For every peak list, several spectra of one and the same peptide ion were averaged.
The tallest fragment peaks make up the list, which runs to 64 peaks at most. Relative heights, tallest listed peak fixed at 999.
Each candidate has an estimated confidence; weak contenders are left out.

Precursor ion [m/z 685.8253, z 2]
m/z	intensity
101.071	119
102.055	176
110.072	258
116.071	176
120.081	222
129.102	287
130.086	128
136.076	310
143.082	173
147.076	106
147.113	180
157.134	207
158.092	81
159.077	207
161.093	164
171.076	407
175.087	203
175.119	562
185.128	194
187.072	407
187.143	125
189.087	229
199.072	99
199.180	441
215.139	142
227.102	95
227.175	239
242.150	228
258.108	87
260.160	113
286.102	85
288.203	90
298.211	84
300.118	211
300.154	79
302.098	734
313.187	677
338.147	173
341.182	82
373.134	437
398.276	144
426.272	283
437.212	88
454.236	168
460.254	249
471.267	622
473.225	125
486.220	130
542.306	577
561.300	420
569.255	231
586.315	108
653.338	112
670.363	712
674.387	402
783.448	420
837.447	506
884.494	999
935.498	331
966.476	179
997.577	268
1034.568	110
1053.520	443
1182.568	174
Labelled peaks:
102.06  E immonium
136.08  Y immonium
158.09  y1-NH3
161.09  a2
171.08  b2-H2O
175.12  y1
189.09  b2
300.12  b3-H2O
460.25  y4
561.30  y5
674.39  y6
837.45  y7
1053.52  y9
1182.57  y10
Shortlist: {"STESEYLTGLDR": "very strong, 99%"}
Modified residues: none | Formula: C57H91N15O24 | Calculated mass: 1369.6361 Da | Backbone bonds with an ion: 7 of 11 | Protein: PEP-dependent dihydroxyacetone kinase, ADP-binding subunit DhaL (dhaL, P76014) | Position in protein: 20-31 | Order not fixed by the main ion series: S1-T2, S4-E5, G9-D11

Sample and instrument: Sample organism: Escherichia coli. Fragmented by HCD.